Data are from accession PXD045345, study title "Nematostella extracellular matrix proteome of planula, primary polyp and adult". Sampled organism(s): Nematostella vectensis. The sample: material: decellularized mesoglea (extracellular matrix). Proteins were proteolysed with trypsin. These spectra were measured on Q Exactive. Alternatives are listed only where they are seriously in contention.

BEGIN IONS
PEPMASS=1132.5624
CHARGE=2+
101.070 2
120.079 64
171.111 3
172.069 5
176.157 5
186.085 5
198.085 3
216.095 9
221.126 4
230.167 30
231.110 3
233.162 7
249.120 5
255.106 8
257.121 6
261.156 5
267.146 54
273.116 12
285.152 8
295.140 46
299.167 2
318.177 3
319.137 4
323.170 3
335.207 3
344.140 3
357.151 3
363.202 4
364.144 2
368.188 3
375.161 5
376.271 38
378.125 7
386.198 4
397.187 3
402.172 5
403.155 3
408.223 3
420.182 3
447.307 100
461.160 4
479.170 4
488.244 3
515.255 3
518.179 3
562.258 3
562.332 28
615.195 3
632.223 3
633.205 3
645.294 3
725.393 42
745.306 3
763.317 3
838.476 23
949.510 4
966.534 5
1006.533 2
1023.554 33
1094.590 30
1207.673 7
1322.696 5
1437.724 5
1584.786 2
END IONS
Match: FFIGNTFDDIAGQIYDAK[+229.1629], probability 99%
Calculated monoisotopic mass: 2263.1364 Da
Precursor error: -11.5 ppm
Bond coverage: 14 of 17
From protein: Uncharacterized protein (NEMVEDRAFT_v1g207976, A7S7G8)
Precursor neutral mass: 2263.110 Da
Fragment ions:
| m/z | ion |
|---|---|
| 101.070 | Q immonium |
| 120.079 | F immonium |
| 171.111 | internal IG |
| 172.069 | internal GN |
| 186.085 | internal GQ |
| 198.085 | internal NT-H2O |
| 216.095 | internal NT |
| 221.126 | internal TF-CO |
| 230.167 | whole tag |
| 231.110 | internal TF-H2O |
| 233.162 | internal FI-CO |
| 249.120 | internal TF |
| 255.106 | internal GNT-H2O |
| 257.121 | internal AGQ |
| 261.156 | internal FI |
| 267.146 | a2 |
| 273.116 | internal GNT |
| 285.152 | internal IGN |
| 295.140 | b2 |
| 299.167 | internal GQI |
| 318.177 | internal FIG |
| 344.140 | internal DDI |
| 364.144 | internal TFD |
| 376.271 | y1 |
| 378.125 | internal FDD |
| 386.198 | internal IGNT |
| 408.223 | b3 |
| 420.182 | internal GNTF |
| 447.307 | y2 |
| 479.170 | internal TFDD |
| 562.258 | b5-NH3 |
| 562.332 | y3 |
| 725.393 | y4 |
| 838.476 | y5 |
| 949.510 | y6-NH3 |
| 966.534 | y6 |
| 1006.533 | y7-NH3 |
| 1023.554 | y7 |
| 1094.590 | y8 |
| 1207.673 | y9 |
| 1322.696 | y10 |
| 1437.724 | y11 |
| 1584.786 | y12 |